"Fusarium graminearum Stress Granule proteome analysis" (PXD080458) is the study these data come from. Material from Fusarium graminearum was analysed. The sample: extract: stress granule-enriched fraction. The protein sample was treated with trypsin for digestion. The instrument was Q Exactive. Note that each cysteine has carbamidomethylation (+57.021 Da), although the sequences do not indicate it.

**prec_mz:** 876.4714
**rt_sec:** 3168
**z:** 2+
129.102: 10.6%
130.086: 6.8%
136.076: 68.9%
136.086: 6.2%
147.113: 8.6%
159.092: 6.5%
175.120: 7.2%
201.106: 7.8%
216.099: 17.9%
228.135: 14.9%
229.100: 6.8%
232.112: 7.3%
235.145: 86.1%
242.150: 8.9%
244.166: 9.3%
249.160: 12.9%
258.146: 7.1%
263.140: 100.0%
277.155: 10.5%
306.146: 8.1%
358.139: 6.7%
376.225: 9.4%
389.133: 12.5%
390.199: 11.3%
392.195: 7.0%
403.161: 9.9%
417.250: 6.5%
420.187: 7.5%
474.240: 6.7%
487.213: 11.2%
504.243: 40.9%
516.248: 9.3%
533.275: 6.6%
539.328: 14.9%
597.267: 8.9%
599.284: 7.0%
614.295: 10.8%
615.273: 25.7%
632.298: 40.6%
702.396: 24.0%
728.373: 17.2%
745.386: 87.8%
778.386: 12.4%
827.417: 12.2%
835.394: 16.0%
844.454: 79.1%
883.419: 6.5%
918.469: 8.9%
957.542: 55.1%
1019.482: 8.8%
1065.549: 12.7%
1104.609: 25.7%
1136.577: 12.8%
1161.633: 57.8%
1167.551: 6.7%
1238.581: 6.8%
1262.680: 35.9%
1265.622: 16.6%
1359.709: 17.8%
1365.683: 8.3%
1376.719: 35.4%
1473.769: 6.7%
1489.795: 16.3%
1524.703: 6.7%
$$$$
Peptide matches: {"VYLNTGFIVLQNNEK": "99%"}
Modified residues: none
Elemental formula: C80H126N20O24
Calculated monoisotopic mass: 1750.9254 Da
From protein: Nucleotide-diphospho-sugar transferase domain-containing protein (FUG_LOCUS318428, A0A2H3FEX0)
Protein positions: 264-278
Measured neutral mass: 1750.928 Da
Residues the ladder does not order: V1-Y2, N13-E14
Annotation: y1-H2O 129.102 | y1-NH3 130.086 | immonium Y 136.076 | y1 147.113 | int(NT) 216.099 | int(LN) 228.135 | a2 235.145 | int(LQ) 242.150 | int(YL-CO) 249.160 | y2-H2O 258.146 | b2 263.140 | int(YL) 277.155 | int(TGF) 306.146 | int(NNE) 358.139 | b3 376.225 | y3 390.199 | int(GFIV) 417.250 | int(NTGF) 420.187 | y4-NH3 487.213 | y4 504.243 | y5-H2O 614.295 | y5-NH3 615.273 | y5 632.298 | y6 745.386 | b7-NH3 778.386 | y7 844.454 | y8 957.542 | y9 1104.609 | y10 1161.633 | y11 1262.680 | y12 1376.719 | y13 1489.795